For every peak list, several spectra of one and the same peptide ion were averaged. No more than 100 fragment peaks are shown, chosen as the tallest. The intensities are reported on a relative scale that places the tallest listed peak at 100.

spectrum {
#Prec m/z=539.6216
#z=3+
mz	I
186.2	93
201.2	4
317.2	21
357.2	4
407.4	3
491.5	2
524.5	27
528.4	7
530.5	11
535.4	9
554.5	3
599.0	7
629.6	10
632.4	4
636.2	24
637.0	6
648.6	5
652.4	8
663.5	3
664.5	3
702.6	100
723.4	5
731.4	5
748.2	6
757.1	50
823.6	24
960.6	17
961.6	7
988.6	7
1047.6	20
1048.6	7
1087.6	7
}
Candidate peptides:
#1 NVDQISHAAQHVVAK - highly likely
PTMs: none; Chemical formula: C69H113N23O22; Calculated monoisotopic mass: 1615.8431 Da; Matched intensity: 70%; Backbone bonds with an ion: 5 of 14; Residues the ladder does not order: N1-V2, D3-I5, A8-V12, V13-K15
Peak annotations:
a2 186.2
y2-NH3 201.2
y3 317.2
y10 2+ 524.5
y5-H2O 535.4
y12-H2O 2+ or y12-NH3 2+ 636.2
y6-H2O 663.5
y6-NH3 664.5
y13 2+ 702.6
y8 823.6
y9 960.6
y9 isotope 961.6
y10 1047.6
y10 isotope 1048.6

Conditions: Sample from Zea mays. The experiment used HCD for fragmentation. Fragment masses are of low resolution, good to about 0.5 m/z.